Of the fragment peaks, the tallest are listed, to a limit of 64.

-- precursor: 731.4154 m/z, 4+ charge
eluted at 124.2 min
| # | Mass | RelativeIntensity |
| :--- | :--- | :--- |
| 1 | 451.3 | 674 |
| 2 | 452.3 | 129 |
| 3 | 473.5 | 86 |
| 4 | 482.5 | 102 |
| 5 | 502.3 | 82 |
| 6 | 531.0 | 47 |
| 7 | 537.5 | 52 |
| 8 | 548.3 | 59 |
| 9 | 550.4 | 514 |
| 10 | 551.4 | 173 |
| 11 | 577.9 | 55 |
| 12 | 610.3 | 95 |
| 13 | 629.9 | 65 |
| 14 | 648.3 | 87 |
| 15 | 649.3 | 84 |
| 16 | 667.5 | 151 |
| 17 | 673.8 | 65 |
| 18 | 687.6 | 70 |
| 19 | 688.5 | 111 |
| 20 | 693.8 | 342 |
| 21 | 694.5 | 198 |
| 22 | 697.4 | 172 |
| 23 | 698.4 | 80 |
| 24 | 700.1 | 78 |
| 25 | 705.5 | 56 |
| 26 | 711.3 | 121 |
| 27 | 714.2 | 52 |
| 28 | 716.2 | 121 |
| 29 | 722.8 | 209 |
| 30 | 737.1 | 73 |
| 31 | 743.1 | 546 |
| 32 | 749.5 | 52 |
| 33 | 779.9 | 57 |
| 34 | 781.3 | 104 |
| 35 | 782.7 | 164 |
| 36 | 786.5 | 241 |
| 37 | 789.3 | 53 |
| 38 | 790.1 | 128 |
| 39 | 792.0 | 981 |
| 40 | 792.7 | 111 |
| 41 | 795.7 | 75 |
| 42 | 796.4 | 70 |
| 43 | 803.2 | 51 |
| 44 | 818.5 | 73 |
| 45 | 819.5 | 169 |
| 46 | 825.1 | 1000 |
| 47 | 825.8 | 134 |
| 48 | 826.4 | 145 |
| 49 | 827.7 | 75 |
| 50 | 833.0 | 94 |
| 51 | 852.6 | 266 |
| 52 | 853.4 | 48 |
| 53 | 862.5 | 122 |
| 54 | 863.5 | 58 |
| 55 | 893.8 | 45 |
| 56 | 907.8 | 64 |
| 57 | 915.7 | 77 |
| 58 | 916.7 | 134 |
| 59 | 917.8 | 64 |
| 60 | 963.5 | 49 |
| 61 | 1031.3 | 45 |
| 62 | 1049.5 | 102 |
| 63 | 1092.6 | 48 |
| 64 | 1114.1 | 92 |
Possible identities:
1. (tmtpro)-MVLTLTQQNDESK(tmtpro)EFVK(tmtpro) 99%
Theoretical neutral mass: 2921.6354 Da; Precursor mass error: -1.0 ppm; Matched intensity: 34%; Cleavages seen: 13 of 16; Protein match: Pericentriolar material 1 protein (PCM1, Q15154); Protein positions: 1627-1643; Taxon: Homo sapiens
Peak labels: y1 (451.3), y2 (550.4), y3 (697.4), y4 (826.4), y5++ (629.9), y8++ (795.7), y9++ (852.6), y10++ (916.7), y12++ (1031.3), b3 (648.3), b4 (749.5), b5 (862.5), b6 (963.5), b8++ (610.3), b9++ (667.5), b11++ (789.3), b12++ (833.0), b13++ (1049.5), y1 M+1 (452.3), y2 M+1 (551.4), y3 M+1 (698.4), b5 M+1 (863.5)

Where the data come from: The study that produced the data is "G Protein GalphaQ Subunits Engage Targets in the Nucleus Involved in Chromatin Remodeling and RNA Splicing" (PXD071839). The sample was taken from Homo sapiens. Sample details: strain: HEK293A; material: cells; extract: streptavidin pulldown of biotinylated proteins; multiplexed conditions: Galphaq(Q209L)-TurboID, Galphaq(wild type)-TurboID, TurboID-CaaX control. Digestion enzyme: trypsin. How were the spectra acquired? On Orbitrap Fusion, using CID. Fragments were measured at unit resolution, so match them within 0.5 m/z.